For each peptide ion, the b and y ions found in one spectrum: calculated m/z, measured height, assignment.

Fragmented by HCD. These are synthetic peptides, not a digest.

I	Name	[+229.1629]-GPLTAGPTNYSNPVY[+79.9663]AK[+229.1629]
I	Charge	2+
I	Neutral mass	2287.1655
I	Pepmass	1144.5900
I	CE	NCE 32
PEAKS
(886.464 1.00) (y5)
(376.276 0.84) (y1)
(669.413 0.83) (b5)
(598.376 0.75) (b4)
(447.313 0.60) (y2)
(726.435 0.56) (b6)
(1402.716 0.51) (b12)
(690.343 0.50) (y3)
(497.328 0.49) (b3)
(287.192 0.34) (b1)
(1087.539 0.31) (y7)
(1000.507 0.26) (y6)
(1038.578 0.25) (b9)
(1201.641 0.21) (b10)
(1619.767 0.20) (y12)
(1288.673 0.19) (b11)
(1001.498 0.15) (y16++)
(1250.602 0.14) (y8)
(1562.745 0.13) (y11)
(924.535 0.12) (b8)
(1598.838 0.11) (b14)
(1690.804 0.09) (y13)
(384.244 0.05) (b2)
(789.411 0.05) (y4)
(1364.645 0.05) (y9)
(1791.852 0.05) (y14)
(1841.867 0.05) (b15)
(1465.693 0.04) (y10)
(1912.904 0.04) (b16)
(781.876 0.02) (y11++)
(810.387 0.02) (y12++)
(823.488 0.02) (b7)
(1499.769 0.02) (b13)
(845.906 0.01) (y13++)

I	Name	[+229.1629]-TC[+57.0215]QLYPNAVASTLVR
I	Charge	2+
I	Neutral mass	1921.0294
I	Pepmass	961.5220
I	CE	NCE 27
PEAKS
(895.455 1.00) (b5)
(1027.589 0.92) (y10)
(732.391 0.54) (b4)
(175.119 0.36) (y1)
(1190.653 0.32) (y11)
(331.218 0.29) (b1)
(619.307 0.28) (b3)
(491.249 0.14) (b2)
(1303.737 0.12) (y12)
(646.388 0.11) (y6)
(930.537 0.11) (y9)
(1276.656 0.07) (b9)
(575.351 0.06) (y5)
(1347.693 0.06) (b10)
(1431.795 0.06) (y13)
(1591.826 0.06) (y14)
(1177.587 0.05) (b8)
(274.187 0.04) (y2)
(816.494 0.04) (y8)
(1747.925 0.04) (b14)
(387.271 0.03) (y3)
(1106.550 0.03) (b7)

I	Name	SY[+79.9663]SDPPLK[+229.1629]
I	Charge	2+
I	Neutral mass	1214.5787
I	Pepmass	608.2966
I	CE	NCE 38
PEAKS
(683.465 1.00) (y4)
(586.413 0.73) (y3)
(342.236 0.72) (y4++)
(331.069 0.61) (b2)
(376.276 0.36) (y1)
(489.360 0.20) (y2)
(418.101 0.13) (b3)
(533.128 0.13) (b4)
(885.524 0.03) (y6)

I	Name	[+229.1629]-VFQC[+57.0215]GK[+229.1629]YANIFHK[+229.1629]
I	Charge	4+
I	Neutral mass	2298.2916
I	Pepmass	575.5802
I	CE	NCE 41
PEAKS
(763.913 1.00) (b9++)
(513.335 0.72) (y2)
(376.276 0.70) (y1)
(589.841 0.62) (b6++)
(671.373 0.35) (b7++)
(660.403 0.33) (y3)
(257.171 0.32) (y2++)
(706.892 0.30) (b8++)
(476.307 0.23) (b2)
(329.239 0.22) (b1)
(604.366 0.21) (b3)
(820.455 0.08) (b10++)
(330.705 0.06) (y3++)
(821.418 0.05) (b5)
(887.530 0.05) (y5)
(773.487 0.04) (y4)
(893.989 0.03) (b11++)
(768.459 0.02) (y9++)

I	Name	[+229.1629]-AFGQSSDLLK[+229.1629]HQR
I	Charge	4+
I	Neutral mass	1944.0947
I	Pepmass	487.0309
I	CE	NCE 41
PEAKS
(301.207 1.00) (b1)
(448.276 0.83) (b2)
(505.297 0.83) (b3)
(512.335 0.63) (y6++)
(175.119 0.44) (y1)
(455.793 0.39) (y5++)
(569.848 0.37) (y7++)
(399.251 0.32) (y4++)
(613.364 0.29) (y8++)
(656.880 0.28) (y9++)
(633.356 0.27) (b4)
(440.236 0.20) (y3)
(303.178 0.17) (y2)
(922.447 0.06) (b7)
(220.622 0.05) (y3++)
(266.503 0.03) (y4+++)
(720.388 0.03) (b5)
(797.494 0.03) (y4)

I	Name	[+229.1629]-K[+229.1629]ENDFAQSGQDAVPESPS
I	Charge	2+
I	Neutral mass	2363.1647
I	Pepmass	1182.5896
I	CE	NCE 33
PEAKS
(875.444 1.00) (b12++)
(839.925 0.96) (b11++)
(924.978 0.61) (b13++)
(516.230 0.51) (y5)
(290.135 0.30) (y3)
(203.103 0.21) (y2)
(945.541 0.15) (b4)
(782.412 0.11) (b10++)
(1163.646 0.08) (b6)
(1291.705 0.08) (b7)
(1848.949 0.06) (b13)
(587.428 0.05) (b1)
(1092.609 0.05) (b5)
(1749.881 0.05) (b12)
(615.298 0.04) (y6)
(718.383 0.04) (b9++)
(1678.844 0.04) (b11)
(716.471 0.03) (b2)
(1038.026 0.03) (b15++)
(1081.542 0.02) (b16++)
(1378.737 0.02) (b8)
(1563.817 0.02) (b10)
(419.177 0.01) (y4)
(830.514 0.01) (b3)
(1435.758 0.01) (b9)

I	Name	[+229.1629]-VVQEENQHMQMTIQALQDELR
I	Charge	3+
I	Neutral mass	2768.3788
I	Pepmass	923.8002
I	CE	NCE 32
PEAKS
(597.309 1.00) (b8++)
(726.859 0.97) (b10++)
(1056.552 0.77) (b7)
(662.829 0.57) (b9++)
(1186.643 0.49) (y10)
(972.511 0.46) (y8)
(1445.742 0.45) (y12)
(1317.683 0.39) (y11)
(844.452 0.37) (y7)
(792.379 0.32) (b11++)
(1085.595 0.31) (y9)
(814.451 0.29) (b5)
(1576.782 0.29) (y13)
(928.494 0.25) (b6)
(417.246 0.23) (y3)
(773.415 0.22) (y6)
(842.903 0.21) (b12++)
(288.203 0.19) (y2)
(857.424 0.19) (y14++)
(963.474 0.19) (b14++)
(685.408 0.18) (b4)
(175.119 0.15) (y1)
(660.331 0.15) (y5)
(998.993 0.15) (b15++)
(329.239 0.14) (b1)
(428.307 0.13) (b2)
(556.366 0.13) (b3)
(899.445 0.10) (b13++)
(1193.611 0.10) (b8)
(532.273 0.09) (y4)
(1055.535 0.07) (b16++)
(1177.078 0.05) (b18++)
(1221.081 0.05) (y20++)
(1713.841 0.04) (y14)
(978.475 0.03) (y16++)
(1119.564 0.03) (b17++)
(1241.599 0.03) (b19++)
(1298.141 0.03) (b20++)
(1324.652 0.03) (b9)
(921.453 0.02) (y15++)
(1042.996 0.02) (y17++)
(1452.710 0.02) (b10)

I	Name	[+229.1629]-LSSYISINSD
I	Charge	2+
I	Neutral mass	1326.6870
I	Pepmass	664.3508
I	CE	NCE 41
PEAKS
(680.382 1.00) (b4)
(517.318 0.55) (b3)
(880.498 0.42) (b6)
(793.466 0.40) (b5)
(343.254 0.18) (b1)
(430.286 0.15) (b2)
(221.077 0.14) (y2)
(134.045 0.05) (y1)
(335.120 0.02) (y3)

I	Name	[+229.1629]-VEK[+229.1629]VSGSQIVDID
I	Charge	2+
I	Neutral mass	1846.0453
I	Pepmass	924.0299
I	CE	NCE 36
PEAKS
(637.379 1.00) (b8++)
(800.969 0.90) (b11++)
(693.922 0.47) (b9++)
(743.456 0.27) (b10++)
(573.350 0.17) (b7++)
(329.239 0.13) (b1)
(857.511 0.09) (b12++)
(1273.752 0.06) (b8)
(247.129 0.05) (y2)
(815.539 0.05) (b3)
(1145.693 0.04) (b7)
(529.834 0.03) (b6++)
(914.608 0.03) (b4)
(1001.640 0.03) (b5)
(1058.661 0.02) (b6)
(1386.836 0.02) (b9)
(1600.931 0.02) (b11)
(362.156 0.01) (y3)